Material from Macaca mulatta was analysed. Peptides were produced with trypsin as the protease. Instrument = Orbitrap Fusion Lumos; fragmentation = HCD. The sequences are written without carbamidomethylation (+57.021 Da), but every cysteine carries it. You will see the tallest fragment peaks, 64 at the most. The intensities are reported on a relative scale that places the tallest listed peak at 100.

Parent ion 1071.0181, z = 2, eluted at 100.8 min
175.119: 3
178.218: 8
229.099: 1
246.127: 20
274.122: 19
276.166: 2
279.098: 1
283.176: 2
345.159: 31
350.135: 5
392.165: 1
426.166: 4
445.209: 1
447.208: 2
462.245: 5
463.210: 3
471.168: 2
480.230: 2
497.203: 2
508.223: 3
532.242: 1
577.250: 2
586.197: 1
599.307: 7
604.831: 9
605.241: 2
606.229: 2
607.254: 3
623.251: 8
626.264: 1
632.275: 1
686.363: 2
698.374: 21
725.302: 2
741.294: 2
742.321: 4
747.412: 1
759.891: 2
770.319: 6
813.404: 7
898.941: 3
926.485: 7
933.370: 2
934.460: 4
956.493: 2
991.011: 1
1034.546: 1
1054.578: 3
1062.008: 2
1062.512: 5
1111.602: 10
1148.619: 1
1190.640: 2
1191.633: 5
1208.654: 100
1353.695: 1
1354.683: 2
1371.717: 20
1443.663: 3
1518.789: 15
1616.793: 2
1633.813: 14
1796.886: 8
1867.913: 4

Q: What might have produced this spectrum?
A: CLAYDFYPGKIDVHWTR
P(correct): 0.99

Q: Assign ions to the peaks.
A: 175.119 -> y(1), 246.127 -> a(2), 274.122 -> b(2), 276.166 -> y(2), 279.098 -> int(YD), 283.176 -> int(PGK), 345.159 -> b(3), 350.135 -> int(AYD), 426.166 -> int(YDF), 462.245 -> y(3), 480.230 -> a(4), 497.203 -> int(AYDF), 508.223 -> b(4), 599.307 -> y(4), 604.831 -> y(10)^2+, 605.241 -> b(5)-18, 623.251 -> b(5), 686.363 -> y(11)^2+, 698.374 -> y(5), 742.321 -> a(6), 759.891 -> y(12)^2+, 770.319 -> b(6), 813.404 -> y(6), 898.941 -> y(14)^2+, 926.485 -> y(7), 934.460 -> y(15)^2+, 991.011 -> y(16)^2+, 1054.578 -> y(8), 1062.008 -> prec-18^2+, 1062.512 -> prec-17^2+, 1111.602 -> y(9), 1190.640 -> y(10)-18, 1191.633 -> y(10)-17, 1208.654 -> y(10), 1354.683 -> y(11)-17, 1371.717 -> y(11), 1443.663 -> b(12), 1518.789 -> y(12), 1616.793 -> y(13)-17, 1633.813 -> y(13), 1796.886 -> y(14), 1867.913 -> y(15)

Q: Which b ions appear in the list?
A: b2, b3, b4, b5, b6 and b12.

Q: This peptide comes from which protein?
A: Zinc-alpha-2-glycoprotein (AZGP1, F6YWS9), residues 225 to 241; the same sequence is also encoded elsewhere (other genes: 1).

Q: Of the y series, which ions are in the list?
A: y1, y2, y3, y4, y5, y6, y7, y8, y9, y10, y11, y12, y13, y14, y15 and y16.